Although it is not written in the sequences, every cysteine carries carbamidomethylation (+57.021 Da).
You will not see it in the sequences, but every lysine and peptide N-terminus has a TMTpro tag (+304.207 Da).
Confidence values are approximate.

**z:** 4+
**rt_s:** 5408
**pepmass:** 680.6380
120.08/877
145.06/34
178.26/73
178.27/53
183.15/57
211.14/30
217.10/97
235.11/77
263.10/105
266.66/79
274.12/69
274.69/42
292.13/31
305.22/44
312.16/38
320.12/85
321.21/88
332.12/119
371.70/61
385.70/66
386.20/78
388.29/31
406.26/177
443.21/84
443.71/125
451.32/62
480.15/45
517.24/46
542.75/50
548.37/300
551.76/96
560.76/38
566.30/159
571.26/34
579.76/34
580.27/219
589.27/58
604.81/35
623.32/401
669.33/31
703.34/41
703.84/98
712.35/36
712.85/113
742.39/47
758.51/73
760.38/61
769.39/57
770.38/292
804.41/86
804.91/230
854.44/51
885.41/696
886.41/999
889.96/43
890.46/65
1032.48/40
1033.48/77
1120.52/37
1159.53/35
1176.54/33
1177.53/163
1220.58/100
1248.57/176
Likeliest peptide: RGTDECAIESIAVAAIPIPK - probable
Modifications: only the fixed ones
Formula: C107[13C]14H205N27[15N]4O36S
Theoretical neutral mass: 2718.5235 Da
Intensity explained: 9%
Cleavages seen: 5 of 19
Source protein: Dipeptidyl peptidase 1 (Ctsc, P97821)
Protein positions: 442-461
Fragment matches: 274.69 -> y2++, 305.22 -> cleaved tag, 451.32 -> y1, 548.37 -> y2, 703.34 -> b10-H2O++, 712.35 -> b10++, 758.51 -> y4, 760.38 -> b11-NH3++, 804.41 -> b12++

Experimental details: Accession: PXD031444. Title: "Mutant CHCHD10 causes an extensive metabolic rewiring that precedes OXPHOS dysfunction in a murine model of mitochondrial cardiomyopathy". Sample from Mus musculus. Experimental condition: material: heart. Cleavage enzyme: trypsin. Spectra were acquired by HCD fragmentation; the instrument was Orbitrap Fusion Lumos.